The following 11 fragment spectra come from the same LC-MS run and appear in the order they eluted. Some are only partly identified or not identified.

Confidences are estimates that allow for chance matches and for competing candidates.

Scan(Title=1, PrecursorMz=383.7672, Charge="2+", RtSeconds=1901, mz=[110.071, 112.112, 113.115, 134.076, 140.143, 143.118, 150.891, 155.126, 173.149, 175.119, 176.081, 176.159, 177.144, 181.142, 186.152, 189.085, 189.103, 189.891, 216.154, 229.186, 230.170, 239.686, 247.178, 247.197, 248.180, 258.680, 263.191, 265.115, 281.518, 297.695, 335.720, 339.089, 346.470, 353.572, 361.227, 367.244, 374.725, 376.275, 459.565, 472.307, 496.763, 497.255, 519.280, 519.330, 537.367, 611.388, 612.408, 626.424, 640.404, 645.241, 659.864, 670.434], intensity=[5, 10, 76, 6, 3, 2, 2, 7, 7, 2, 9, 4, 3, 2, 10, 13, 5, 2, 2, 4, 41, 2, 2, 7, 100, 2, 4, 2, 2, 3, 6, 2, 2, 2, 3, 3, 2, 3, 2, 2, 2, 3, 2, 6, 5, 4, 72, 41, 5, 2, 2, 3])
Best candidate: no reliable match

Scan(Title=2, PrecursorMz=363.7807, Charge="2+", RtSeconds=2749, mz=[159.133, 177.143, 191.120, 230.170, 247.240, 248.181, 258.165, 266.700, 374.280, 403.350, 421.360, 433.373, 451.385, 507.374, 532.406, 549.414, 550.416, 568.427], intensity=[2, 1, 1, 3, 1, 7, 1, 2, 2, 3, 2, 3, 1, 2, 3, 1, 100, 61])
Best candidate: no confident match

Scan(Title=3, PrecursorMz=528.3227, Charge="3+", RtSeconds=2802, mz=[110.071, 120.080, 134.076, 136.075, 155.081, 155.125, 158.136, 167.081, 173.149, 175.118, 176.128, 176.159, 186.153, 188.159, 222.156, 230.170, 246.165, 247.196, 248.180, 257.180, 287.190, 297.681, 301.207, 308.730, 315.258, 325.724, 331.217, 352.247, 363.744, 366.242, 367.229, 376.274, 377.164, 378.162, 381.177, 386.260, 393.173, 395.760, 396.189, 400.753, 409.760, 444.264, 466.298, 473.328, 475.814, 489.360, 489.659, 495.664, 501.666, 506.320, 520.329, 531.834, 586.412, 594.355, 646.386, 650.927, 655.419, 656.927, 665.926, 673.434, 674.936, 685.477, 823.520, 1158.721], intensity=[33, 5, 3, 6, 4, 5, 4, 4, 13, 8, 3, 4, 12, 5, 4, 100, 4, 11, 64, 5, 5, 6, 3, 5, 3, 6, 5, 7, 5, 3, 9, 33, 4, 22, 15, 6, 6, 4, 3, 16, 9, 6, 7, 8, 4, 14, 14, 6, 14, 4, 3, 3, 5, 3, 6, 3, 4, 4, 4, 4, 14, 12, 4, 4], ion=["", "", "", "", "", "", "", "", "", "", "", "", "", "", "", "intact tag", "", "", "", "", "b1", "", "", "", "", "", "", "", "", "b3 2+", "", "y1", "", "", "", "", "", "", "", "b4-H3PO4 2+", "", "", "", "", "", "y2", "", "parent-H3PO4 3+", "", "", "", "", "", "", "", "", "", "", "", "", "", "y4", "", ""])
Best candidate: (+229.16)-GK(+229.16)SS(+79.97)PVLK(+229.16)
Assignment confidence: 75%

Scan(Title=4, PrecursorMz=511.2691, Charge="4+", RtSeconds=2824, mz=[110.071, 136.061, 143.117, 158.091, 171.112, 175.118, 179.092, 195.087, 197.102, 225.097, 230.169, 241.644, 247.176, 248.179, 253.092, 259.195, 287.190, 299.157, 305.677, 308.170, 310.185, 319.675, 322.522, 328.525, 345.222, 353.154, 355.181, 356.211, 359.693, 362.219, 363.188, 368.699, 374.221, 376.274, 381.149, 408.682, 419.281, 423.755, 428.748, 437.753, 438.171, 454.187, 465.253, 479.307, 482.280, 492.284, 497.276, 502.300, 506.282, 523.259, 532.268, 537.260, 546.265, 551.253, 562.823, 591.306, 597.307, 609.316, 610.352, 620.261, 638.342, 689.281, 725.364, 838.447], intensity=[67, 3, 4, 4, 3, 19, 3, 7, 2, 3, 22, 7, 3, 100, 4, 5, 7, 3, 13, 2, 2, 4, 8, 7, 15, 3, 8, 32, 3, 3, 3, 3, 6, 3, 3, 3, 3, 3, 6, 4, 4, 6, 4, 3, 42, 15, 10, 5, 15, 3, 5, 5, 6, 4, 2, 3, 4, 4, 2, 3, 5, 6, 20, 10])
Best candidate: unidentified

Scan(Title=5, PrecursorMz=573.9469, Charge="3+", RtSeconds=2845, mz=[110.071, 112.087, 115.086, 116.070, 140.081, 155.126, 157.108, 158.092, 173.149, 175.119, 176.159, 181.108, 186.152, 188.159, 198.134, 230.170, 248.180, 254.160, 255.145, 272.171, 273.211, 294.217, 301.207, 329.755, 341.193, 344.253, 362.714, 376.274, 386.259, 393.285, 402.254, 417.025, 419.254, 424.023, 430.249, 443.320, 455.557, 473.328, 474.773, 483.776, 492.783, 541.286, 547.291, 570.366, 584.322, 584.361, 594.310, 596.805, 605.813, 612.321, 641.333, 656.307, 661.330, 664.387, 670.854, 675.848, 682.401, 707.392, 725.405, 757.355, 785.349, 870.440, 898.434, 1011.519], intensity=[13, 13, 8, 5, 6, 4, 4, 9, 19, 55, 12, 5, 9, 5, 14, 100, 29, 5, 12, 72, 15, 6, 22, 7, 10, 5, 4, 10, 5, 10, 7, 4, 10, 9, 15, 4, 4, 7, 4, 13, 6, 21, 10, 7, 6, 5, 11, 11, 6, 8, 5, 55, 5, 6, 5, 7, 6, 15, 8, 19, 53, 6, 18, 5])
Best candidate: no peptide assigned

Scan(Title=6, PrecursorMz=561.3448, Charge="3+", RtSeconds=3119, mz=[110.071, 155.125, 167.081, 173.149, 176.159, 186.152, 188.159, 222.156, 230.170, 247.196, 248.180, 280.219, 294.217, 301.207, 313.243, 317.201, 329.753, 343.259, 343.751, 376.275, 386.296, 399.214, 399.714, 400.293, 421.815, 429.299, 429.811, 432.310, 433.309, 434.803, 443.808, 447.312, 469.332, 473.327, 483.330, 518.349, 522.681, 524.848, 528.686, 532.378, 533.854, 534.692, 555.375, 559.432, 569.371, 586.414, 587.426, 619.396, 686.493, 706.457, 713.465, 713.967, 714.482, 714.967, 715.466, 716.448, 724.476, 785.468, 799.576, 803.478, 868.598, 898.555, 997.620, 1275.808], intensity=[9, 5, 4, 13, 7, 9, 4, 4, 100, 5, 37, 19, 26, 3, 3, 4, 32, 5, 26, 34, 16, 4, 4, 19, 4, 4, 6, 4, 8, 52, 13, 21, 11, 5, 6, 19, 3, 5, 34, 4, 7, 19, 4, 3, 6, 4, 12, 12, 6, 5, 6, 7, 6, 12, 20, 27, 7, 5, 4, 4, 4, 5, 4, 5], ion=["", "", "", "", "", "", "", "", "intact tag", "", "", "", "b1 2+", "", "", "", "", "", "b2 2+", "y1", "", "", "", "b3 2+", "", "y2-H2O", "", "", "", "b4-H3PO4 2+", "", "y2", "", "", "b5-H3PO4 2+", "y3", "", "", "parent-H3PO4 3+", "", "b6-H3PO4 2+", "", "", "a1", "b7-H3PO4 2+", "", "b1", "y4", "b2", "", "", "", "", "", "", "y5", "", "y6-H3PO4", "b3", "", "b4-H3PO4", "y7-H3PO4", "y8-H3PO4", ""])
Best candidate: (+229.16)-K(+229.16)VLS(+79.97)PTAAK(+229.16)
Assignment confidence: 90%
Share of listed intensity explained: 55%

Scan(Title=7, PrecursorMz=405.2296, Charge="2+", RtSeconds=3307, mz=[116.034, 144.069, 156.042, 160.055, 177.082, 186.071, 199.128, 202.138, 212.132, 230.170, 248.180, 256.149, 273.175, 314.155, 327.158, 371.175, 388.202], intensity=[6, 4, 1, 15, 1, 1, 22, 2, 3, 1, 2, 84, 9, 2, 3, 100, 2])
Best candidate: not identified

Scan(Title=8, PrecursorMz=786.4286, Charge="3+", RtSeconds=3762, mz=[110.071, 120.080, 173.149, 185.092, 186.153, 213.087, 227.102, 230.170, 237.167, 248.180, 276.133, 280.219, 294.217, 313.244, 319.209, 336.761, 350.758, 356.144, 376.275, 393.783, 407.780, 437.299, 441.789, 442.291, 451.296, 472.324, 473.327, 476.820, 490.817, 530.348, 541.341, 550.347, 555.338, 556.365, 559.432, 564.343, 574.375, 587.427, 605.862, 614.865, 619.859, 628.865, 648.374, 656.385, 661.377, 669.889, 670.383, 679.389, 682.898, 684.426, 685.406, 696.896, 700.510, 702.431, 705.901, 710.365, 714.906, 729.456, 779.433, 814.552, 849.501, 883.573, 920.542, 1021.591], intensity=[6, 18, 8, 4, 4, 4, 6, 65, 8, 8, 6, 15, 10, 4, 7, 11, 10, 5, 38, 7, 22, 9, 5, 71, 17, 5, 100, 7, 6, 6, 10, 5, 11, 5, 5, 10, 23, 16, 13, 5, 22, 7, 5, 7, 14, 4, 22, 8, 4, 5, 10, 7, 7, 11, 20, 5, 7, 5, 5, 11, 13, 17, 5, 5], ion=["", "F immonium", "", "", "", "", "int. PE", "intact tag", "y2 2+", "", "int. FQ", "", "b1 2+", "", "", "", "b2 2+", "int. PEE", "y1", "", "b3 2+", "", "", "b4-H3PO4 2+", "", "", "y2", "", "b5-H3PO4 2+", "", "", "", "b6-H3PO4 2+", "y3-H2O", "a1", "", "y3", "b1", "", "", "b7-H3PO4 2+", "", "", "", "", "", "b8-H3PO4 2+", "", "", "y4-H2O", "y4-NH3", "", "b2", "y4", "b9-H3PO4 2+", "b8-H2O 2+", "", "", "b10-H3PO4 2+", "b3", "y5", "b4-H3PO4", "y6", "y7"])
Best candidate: (+229.16)-K(+229.16)LNS(+79.97)PEETAFQTPK(+229.16)
Assignment confidence: 99%
Share of listed intensity explained: 71% | From protein: Nucleoporin NDC1 (NDC1, Q9BTX1) | Residues: 403-416

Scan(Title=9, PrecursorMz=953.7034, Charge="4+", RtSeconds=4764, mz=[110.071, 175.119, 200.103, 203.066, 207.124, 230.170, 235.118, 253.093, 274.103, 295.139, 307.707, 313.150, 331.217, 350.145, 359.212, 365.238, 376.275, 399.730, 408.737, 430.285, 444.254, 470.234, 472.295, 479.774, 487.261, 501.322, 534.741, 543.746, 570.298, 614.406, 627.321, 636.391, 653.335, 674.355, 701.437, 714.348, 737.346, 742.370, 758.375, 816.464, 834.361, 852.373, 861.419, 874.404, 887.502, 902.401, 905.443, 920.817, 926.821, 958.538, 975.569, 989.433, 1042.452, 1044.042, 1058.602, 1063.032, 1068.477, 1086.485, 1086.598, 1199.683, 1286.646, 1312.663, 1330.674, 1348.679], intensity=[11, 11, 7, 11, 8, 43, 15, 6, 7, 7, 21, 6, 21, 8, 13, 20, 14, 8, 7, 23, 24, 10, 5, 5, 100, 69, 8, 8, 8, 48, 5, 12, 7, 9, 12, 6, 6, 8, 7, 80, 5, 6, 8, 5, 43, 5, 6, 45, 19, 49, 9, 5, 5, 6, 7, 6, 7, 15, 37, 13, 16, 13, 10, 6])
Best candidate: no reliable match

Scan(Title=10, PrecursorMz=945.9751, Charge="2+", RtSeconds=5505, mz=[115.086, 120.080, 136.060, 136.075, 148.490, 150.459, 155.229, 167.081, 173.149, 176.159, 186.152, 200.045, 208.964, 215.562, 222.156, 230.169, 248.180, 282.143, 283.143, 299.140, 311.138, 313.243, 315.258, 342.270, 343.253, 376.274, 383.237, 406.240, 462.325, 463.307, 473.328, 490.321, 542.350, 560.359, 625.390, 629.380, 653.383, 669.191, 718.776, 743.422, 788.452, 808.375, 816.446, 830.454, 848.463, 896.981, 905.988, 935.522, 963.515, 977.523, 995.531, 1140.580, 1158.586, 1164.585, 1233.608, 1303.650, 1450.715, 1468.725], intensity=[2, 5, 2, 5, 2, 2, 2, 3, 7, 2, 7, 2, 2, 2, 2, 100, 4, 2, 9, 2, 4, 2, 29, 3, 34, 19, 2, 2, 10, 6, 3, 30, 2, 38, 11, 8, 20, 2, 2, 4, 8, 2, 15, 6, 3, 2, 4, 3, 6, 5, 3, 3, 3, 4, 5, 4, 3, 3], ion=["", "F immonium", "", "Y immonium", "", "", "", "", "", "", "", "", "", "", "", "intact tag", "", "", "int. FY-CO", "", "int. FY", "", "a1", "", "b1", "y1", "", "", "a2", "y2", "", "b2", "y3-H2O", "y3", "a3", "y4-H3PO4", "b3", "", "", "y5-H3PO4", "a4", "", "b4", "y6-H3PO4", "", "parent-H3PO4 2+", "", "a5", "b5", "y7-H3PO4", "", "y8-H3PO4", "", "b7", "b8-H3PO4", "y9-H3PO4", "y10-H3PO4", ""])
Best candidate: (+229.16)-IFYYFSNS(+79.97)PSK(+229.16)
Assignment confidence: 99%
Share of listed intensity explained: 84% | From protein: Retinoblastoma-like protein 2 (RBL2, Q08999) | Residues: 1073-1083

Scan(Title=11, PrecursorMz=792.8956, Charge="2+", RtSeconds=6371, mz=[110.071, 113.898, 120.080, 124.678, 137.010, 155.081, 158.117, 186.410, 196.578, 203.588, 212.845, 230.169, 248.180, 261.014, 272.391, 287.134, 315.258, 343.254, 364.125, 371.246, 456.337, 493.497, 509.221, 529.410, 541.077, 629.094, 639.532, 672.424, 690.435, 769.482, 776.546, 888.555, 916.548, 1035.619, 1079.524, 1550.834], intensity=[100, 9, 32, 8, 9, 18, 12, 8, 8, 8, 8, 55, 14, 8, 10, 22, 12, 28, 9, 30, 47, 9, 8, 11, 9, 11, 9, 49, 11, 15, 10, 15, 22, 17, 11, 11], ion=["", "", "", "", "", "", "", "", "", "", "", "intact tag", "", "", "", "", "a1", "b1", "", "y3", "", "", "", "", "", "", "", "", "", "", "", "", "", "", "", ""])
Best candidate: (+229.16)-LS(+79.97)C(+57.02)C(+57.02)ALSLPRV
Assignment confidence: 35%
Runners-up: (+229.16)-LSC(+57.02)C(+57.02)ALS(+79.97)LPRV (prob. 10%)

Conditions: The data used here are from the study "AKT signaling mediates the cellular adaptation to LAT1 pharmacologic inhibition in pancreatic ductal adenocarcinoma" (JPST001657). The biological material was derived from Homo sapiens. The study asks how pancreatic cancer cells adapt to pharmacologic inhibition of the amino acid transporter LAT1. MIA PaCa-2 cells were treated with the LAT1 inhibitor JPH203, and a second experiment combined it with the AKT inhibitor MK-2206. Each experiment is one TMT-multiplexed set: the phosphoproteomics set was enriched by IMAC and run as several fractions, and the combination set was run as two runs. Protein digestion was performed with trypsin. Data were collected on Q Exactive.